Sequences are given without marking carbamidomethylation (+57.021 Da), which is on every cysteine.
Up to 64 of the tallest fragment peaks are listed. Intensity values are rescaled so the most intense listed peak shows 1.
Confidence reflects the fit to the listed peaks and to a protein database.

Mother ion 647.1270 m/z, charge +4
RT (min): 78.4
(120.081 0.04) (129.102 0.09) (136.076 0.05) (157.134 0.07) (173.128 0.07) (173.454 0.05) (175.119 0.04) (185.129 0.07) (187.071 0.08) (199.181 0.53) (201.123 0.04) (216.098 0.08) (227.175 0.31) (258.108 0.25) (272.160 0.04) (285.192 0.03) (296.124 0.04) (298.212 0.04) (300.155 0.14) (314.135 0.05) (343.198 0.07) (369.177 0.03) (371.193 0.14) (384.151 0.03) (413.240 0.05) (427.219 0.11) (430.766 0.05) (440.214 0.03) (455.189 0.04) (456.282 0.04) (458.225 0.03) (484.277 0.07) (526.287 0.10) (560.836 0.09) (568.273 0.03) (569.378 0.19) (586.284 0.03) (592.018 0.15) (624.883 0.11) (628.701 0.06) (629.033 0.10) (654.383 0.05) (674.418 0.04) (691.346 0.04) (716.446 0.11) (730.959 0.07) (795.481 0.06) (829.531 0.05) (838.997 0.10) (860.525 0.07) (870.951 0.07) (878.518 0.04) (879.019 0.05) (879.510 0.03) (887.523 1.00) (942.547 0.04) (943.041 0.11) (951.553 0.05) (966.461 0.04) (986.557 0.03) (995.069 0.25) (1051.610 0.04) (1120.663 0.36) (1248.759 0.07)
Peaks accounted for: 175.119 [y1], 569.378 [y5], 285.192 [y5²⁺], 716.446 [y6], 829.531 [y7], 1120.663 [y10], 560.836 [y10²⁺], 1248.759 [y11], 624.883 [y11²⁺], 674.418 [y12²⁺], 730.959 [y13²⁺], 795.481 [y14²⁺], 838.997 [y15²⁺], 887.523 [y16²⁺], 592.018 [y16³⁺], 951.553 [y17²⁺], 995.069 [y18²⁺], 1051.610 [y19²⁺], 227.175 [b2], 298.212 [b3], 413.240 [b4], 484.277 [b5], 878.518 [y16-H2O²⁺], 942.547 [y17-H2O²⁺], 943.041 [y17-NH3²⁺], 986.557 [y18-NH3²⁺], 199.181 [a2], 456.282 [a5], 157.134 [internal LA-CO], 173.128 [internal LS-CO], 185.129 [internal LA], 187.071 [internal AD], 201.123 [internal LS], 216.098 [internal SQ], 258.108 [internal ADA], 272.160 [internal ALS], 296.124 [internal PSE-H2O], 300.155 [internal LAD], 314.135 [internal PSE], 371.193 [internal LADA], 427.219 [internal PSEL], 526.287 [internal PSELV], 654.383 [internal PSELVK], 120.081 [imm F], 879.019 [y16-H2O²⁺ iso1]
Assignment: ILADALSQPSELVKPGHIFPLIAR
Match confidence: almost certain, 99%
Other contenders: n/a
Modifications: none
Calculated mass: 2584.4741 Da
Mass error: +1.9 ppm
Share of listed intensity explained: 85%
Bond coverage: 17 of 23
Species: Sulfurospirillum multivorans
Stretches of unproven order: P15-H17, P20-A23

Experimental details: Species in the dataset: Sulfurospirillum multivorans and Sulfurospirillum cavolei NBRC 109482. Experimental condition: material: cells; extract: crude extract, short SDS gel cleanup. Digestion was done with trypsin. Instrument: Orbitrap Fusion; fragmentation: HCD.